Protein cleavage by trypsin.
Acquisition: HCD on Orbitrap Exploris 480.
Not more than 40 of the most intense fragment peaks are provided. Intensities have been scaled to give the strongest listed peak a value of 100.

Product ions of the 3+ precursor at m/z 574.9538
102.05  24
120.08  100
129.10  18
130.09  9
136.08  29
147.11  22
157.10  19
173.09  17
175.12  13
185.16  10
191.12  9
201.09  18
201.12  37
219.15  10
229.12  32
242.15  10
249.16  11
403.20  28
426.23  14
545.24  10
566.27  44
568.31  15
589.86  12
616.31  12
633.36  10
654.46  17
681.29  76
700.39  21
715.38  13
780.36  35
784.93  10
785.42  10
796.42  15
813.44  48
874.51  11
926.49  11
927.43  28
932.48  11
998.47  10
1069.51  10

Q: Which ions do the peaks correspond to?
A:
120.08	F immonium
681.29	y6
566.27	y5
201.12	a2
780.36	y7
229.12	b2
136.08	Y immonium
403.20	y4
927.43	y8
102.05	E immonium
796.42	b8
568.31	internal PSLQAA
426.23	internal PSLQ
175.12	y1
998.47	y9
242.15	internal LQ
1069.51	y10

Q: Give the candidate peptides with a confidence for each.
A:
#1 VEPSLQAAFVDYGGNR [confident]

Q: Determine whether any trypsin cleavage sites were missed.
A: No.

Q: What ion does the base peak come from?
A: The m/z 120.08 peak is F immonium, meaning the immonium ion of phenylalanine.

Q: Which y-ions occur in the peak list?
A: y1, y4, y5, y6, y7, y8, y9 and y10.